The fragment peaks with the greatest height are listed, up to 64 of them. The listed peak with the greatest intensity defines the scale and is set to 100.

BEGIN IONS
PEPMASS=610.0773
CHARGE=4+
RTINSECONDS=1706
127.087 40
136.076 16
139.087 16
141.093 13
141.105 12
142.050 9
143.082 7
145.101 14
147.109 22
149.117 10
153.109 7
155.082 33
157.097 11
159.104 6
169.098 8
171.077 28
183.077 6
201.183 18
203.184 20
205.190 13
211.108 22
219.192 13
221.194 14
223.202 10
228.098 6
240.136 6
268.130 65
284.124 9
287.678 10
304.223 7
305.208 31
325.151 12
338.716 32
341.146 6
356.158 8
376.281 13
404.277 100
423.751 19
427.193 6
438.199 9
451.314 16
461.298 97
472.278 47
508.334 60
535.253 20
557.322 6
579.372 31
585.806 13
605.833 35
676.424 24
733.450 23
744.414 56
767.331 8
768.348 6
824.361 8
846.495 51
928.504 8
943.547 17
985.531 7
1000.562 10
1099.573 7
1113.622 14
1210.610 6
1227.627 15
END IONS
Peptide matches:
* [iTRAQ8plex]-VGP[Oxidation]P[Oxidation]GPSGNAGPP[Oxidation]GPP[Oxidation]GPAGK[iTRAQ8plex], probability 75%
Measured neutral mass: 2436.280 Da
Interpreted peaks:
127.087  int GP-CO
143.082  int GP[Oxidation]-CO
155.082  int GP
169.098  int PA
171.077  int GP[Oxidation]
211.108  int PP[Oxidation]
268.130  int P[Oxidation]GP
284.124  int GP[Oxidation]P[Oxidation]
325.151  int GPP[Oxidation]G
338.716  y4²⁺
341.146  int GP[Oxidation]P[Oxidation]G
356.158  int PSGN
376.281  a1
404.277  b1
423.751  y6²⁺
427.193  int PSGNA
438.199  int P[Oxidation]GPP[Oxidation]G
451.314  y1
461.298  b2
472.278  y7²⁺
508.334  y2
535.253  int PP[Oxidation]GPP[Oxidation]G
557.322  y9²⁺
579.372  y3
605.833  y10²⁺
676.424  y4
733.450  y5
744.414  b5
846.495  y6
928.504  b7
943.547  y7
985.531  b8
1000.562  y8
1099.573  b9
1113.622  y9
1210.610  b11-NH3
1227.627  b11

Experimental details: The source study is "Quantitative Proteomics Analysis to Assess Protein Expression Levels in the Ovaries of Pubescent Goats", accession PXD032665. Species sampled: Capra hircus. Sample details: strain: Anhui white goat; material: ovary; itraq mix: prepubertal and pubertal ovaries. Proteolytic enzyme: trypsin. MS/MS acquired on Q Exactive HF.